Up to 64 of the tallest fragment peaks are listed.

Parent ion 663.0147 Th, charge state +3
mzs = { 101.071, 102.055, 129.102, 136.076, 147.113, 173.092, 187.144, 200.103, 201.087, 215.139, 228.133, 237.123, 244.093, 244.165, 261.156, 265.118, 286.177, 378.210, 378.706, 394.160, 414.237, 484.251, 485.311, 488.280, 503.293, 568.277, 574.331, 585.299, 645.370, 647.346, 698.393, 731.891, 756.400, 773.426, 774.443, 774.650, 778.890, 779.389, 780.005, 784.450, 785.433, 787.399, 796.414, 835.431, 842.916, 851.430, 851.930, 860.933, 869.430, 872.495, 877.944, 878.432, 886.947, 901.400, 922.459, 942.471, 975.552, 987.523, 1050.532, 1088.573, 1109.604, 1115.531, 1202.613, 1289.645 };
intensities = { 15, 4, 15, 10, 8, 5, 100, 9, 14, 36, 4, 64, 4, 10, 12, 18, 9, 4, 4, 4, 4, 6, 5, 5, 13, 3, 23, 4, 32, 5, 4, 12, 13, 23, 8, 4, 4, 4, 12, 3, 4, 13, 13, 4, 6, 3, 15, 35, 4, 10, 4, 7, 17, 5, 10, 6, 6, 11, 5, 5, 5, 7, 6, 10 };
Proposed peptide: TIAQGNLSNTDVQ(+0.98)AAKNKL (confidence 35%); TIAQGNLSNTDVQAAKN(+0.98)KL (confidence 35%); TIAQGNLSN(+0.98)TDVQAAKNKL (confidence 15%)
Source protein: Cytochrome b-c1 complex subunit 2, mitochondrial (UQCRC2, P22695); Organism: Homo sapiens; Measured neutral mass: 1986.022 Da
Peaks accounted for (top candidate): 187.144 a2, 215.139 b2, 886.947 y17++, 101.071 Q immonium, 787.399 y15++, 1289.645 y12, 286.177 b3, 878.432 y17-NH3++, 1115.531 b11, 842.916 y16-NH3++, 485.311 y4-NH3, 779.389 y15-NH3++ isotope, 778.890 y15-NH3++, 414.237 b4, 698.393 b7, 585.299 b6, 877.944 y17-H2O++, 568.277 b6-NH3, 851.430 y16++

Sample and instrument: Organism(s): Homo sapiens. The sample: extract: K-GG peptide immunoprecipitation; dose: 15 mg protein input. The fragments were produced by HCD.